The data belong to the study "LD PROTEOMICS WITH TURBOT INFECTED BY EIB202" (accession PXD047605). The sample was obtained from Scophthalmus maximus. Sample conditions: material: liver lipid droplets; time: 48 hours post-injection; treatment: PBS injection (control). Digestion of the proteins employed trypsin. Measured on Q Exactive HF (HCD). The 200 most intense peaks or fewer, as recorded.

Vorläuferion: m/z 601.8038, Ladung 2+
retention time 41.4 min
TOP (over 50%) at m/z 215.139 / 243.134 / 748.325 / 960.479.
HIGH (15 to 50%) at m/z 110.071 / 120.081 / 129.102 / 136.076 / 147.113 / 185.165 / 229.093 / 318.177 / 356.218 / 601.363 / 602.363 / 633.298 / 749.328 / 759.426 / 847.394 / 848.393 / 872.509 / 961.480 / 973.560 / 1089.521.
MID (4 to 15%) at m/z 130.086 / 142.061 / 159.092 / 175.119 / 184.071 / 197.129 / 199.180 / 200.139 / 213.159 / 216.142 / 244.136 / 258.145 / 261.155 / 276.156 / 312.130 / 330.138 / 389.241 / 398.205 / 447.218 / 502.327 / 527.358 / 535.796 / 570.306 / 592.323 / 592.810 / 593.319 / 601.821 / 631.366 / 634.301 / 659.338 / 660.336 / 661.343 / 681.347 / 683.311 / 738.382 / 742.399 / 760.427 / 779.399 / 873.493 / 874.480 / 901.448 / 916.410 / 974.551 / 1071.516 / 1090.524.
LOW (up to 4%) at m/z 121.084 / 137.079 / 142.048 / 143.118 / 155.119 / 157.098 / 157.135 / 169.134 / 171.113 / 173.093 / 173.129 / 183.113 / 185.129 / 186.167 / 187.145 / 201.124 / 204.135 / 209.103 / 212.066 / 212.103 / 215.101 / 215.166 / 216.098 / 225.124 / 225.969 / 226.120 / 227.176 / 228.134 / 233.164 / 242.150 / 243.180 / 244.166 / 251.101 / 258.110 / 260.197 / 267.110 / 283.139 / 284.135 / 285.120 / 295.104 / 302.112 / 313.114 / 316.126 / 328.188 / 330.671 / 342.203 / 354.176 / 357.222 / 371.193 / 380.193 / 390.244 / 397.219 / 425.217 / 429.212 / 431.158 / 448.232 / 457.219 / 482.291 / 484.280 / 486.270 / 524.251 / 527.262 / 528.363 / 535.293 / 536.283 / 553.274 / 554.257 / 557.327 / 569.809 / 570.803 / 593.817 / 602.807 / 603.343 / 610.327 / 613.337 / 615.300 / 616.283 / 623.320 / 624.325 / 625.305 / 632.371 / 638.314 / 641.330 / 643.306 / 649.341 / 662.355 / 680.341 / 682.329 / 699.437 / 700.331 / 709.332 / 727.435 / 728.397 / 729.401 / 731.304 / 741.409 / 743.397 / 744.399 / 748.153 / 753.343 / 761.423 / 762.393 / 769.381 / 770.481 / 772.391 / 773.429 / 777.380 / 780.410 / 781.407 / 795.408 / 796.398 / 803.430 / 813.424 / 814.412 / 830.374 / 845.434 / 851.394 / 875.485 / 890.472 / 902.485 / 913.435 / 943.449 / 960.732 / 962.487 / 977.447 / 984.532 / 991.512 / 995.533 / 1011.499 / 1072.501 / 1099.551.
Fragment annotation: y1 +K 147.113 | y2 +N 261.155 | y3 +G 318.177 | y4 +E 447.218 | y5 +W 633.298 | y6 +D 748.325 | y7 +V 847.394 | y8 +L 960.479 | y9 +E 1089.521 | b2 +IE 243.134 | b3 +L 356.218 | y1-18 129.102 | y1-17 130.086 | y4-18 429.212 | y6-17 731.304 | y7-17 830.374 | y8-17 943.449 | y9-18 1071.516 | y9-17 1072.501 | b2-18 225.124 | b6-18 738.382 | a2 215.139 | int LV-28 185.165 | int LV 213.159 | int VD 215.101 | int DW 302.112 | int WE 316.126 | int LVD 328.188 | int ELV 342.203 | int DWE 431.158 | immonium W 159.092 | int LV-28 iso1 186.167 | a2 iso1 216.142 | b2 iso1 244.136 | b3 iso1 357.222 | y5 iso1 634.301 | y6 iso1 749.328 | y7 iso1 848.393 | y8 iso1 961.480 | y8 iso2 962.487 | y9 iso1 1090.524
Potential peptides:
* IELVDWEGNK - firm, 99%
Theoretical neutral mass: 1201.5979 Da
Mass error: -4.0 ppm
Share of listed intensity explained: 50%
Bonds covered: 9 of 9
Neutral mass: 1201.593 Da